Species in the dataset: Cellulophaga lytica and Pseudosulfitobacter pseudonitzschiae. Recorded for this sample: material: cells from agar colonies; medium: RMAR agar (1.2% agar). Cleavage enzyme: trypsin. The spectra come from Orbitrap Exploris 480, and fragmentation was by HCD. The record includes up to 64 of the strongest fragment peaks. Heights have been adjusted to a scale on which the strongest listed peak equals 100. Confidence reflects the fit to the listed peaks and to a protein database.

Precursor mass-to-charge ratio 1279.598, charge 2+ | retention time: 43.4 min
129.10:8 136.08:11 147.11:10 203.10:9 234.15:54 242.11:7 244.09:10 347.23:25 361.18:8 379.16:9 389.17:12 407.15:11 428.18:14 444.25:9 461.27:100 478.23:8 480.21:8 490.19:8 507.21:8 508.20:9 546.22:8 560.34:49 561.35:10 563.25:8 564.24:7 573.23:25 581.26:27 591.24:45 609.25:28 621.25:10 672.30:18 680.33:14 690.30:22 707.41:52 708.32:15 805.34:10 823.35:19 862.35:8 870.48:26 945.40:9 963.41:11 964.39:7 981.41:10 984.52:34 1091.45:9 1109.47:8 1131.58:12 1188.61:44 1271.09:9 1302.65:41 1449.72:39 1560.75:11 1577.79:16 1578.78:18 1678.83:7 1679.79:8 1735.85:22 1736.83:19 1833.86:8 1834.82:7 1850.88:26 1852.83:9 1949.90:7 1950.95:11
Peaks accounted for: y1 +K at 147.11 | y2 +S at 234.15 | y3 +I at 347.23 | y4 +N at 461.27 | y5 +V at 560.34 | y6 +F at 707.41 | y7 +Y at 870.48 | y8 +N at 984.52 | y9 +F at 1131.58 | y10 +G at 1188.61 | y11 +N at 1302.65 | y12 +F at 1449.72 | y13 +Q at 1577.79 | y14 +T at 1678.83 | y15 +G at 1735.85 | y16 +D at 1850.88 | b2 +TT at 203.10 | b4 +GE at 389.17 | b6 +GY at 609.25 | b7 +V at 708.32 | b8 +D at 823.35 | b10 +GT at 981.41 | b11 +Q at 1109.47 | y1-H2O at 129.10 | y4-NH3 at 444.25 | y13-NH3 at 1560.75 | y16-NH3 at 1833.86 | b3-H2O at 242.11 | b5-H2O at 428.18 | b6-H2O at 591.24 | b7-H2O at 690.30 | b8-H2O at 805.34 | b10-H2O at 963.41 | a6 at 581.26 | a7 at 680.33 | parent-NH3^2 at 1271.09 | internal GEG at 244.09 | internal GEGY at 407.15 | imm Y at 136.08 | y13 isotope at 1578.78
Sequences that fit:
1. TTGEGYVDGTQFNGFNYFVNISK, very strong, 99%
Mods: none; Protein match: TonB-dependent receptor plug (Celly_1082, F0REV6); Protein positions: 273-295; Species: Cellulophaga lytica; Neutral mass: 2557.181 Da; Stretches of unproven order: G3-E4, G5-Y6